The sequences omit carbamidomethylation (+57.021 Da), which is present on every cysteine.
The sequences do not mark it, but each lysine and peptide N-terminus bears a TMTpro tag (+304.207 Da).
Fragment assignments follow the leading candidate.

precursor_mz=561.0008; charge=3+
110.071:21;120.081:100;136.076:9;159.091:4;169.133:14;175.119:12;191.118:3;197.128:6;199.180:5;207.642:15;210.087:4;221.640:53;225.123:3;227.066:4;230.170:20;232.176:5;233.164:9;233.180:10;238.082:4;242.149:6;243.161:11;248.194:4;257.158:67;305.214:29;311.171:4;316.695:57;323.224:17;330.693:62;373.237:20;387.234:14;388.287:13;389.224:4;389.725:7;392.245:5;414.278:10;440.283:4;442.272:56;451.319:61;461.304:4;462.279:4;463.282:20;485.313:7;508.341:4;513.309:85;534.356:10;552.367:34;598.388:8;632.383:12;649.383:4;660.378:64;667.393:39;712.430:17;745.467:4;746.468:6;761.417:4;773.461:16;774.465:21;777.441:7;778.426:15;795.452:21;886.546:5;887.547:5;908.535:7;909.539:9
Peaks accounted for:
ion	m/z
y1	451.319
y2	552.367
y3	667.393
y4	795.452
y5	908.535
b1	442.272
b1^2+	221.640
b2	513.309
b2^2+	257.158
b3	660.378
b3^2+	330.693
b4	773.461
b4^2+	387.234
b5	886.546
y2-H2O	534.356
y3-H2O	649.383
y4-H2O	777.441
y4-NH3	778.426
y4-H2O^2+	389.224
a1	414.278
a2	485.313
a3	632.383
a4	745.467
internal LQ	242.149
imm. H	110.071
imm. F	120.081
cleaved tag	305.214
b5 isotope	887.547
Likeliest peptide: HAFILQDTK
Conf.: confident
Mods: only the fixed ones
Elemental formula: C65[13C]14H127N15[15N]4O20
Matched intensity: 69%
Protein: Complement C2 (C2, P06681)
Protein positions: 435-443
Precursor neutral mass: 1679.981 Da
Residues the ladder does not order: none

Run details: Sample species: Homo sapiens. Digestion was done with trypsin. The instrument in this experiment was Orbitrap Exploris 480; ions were fragmented by HCD.